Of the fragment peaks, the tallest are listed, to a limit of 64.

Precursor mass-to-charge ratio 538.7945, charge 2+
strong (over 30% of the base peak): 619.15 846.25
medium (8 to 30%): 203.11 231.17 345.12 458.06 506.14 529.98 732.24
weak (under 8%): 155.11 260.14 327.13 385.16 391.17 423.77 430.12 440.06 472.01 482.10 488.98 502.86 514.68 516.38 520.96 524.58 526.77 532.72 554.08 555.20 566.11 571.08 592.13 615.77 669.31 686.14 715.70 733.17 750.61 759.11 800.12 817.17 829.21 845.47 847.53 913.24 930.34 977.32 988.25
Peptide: VMNLLDMLK (secure, 99%)
Theoretical neutral mass: 1075.5770 Da
Precursor error: -2.3 ppm
Explained intensity: 75%
Neutral mass: 1075.574 Da
Order not shown by the fragments: M7-L8
Peak identities:
mz,ion
846.25,y7
619.15,y5
506.14,y4
732.24,y6
203.11,a2
458.06,b4
345.12,b3
977.32,y8
571.08,b5
430.12,a4
930.34,b8
391.17,y3
913.24,b8-17
686.14,b6
554.08,b5-17
423.77,y7^2
800.12,b7-17
733.17,y6 iso1

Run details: Digest: trypsin. The fragmentation method was CID, and the measurements were made on Orbitrap Fusion Lumos. Fragment m/z values are accurate only to about 0.5.